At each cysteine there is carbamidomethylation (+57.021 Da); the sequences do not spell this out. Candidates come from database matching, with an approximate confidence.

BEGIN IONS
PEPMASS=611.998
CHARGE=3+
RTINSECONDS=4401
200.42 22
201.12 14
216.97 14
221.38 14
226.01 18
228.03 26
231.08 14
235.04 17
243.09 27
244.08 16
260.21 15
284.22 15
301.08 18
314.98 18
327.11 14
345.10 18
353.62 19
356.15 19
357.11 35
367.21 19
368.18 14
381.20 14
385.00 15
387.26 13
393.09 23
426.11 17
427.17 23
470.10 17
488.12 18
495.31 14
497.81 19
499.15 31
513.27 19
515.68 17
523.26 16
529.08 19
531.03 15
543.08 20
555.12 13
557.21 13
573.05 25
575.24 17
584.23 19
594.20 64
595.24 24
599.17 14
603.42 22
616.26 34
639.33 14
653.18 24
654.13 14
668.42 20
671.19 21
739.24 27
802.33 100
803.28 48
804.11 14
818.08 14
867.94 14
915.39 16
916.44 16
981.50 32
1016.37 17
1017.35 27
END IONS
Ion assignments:
* 260.21 = y2
* 488.12 = y4
* 616.26 = y5
* 802.33 = y6
* 915.39 = y7
* 228.03 = b2
* 356.15 = b3
* 671.19 = b6
* 243.09 = y2-NH3
* 555.12 = b5-NH3
* 803.28 = y6 M+1
Top candidate: NIQDTVFTIWQEVLK
How sure: 99%
Chemical formula: C85H132N20O25 | Calculated monoisotopic mass: 1832.9672 Da | Share of listed intensity explained: 25% | Bond coverage: 8 of 14 | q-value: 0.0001 | Protein match: Polyketide synthase PksJ (pksJ, P40806) | Position in protein: 1658-1672 | Species: Bacillus subtilis | Neutral mass: 1832.972 Da | Order not shown by the fragments: N1-I2, D4-V6, F7-T8, E12-V13, L14-K15

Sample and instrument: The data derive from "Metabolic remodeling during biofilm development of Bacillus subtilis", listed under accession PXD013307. The sample is from Bacillus subtilis subsp. subtilis NCIB 3610 = ATCC 6051 = DSM 10. Conditions of this sample: strain: NCIB 3610; material: pellicle biofilm cells; time: 32 h. Digestion was done with trypsin. Dissociation method: HCD. The fragment scans are low resolution (about ±0.5 m/z).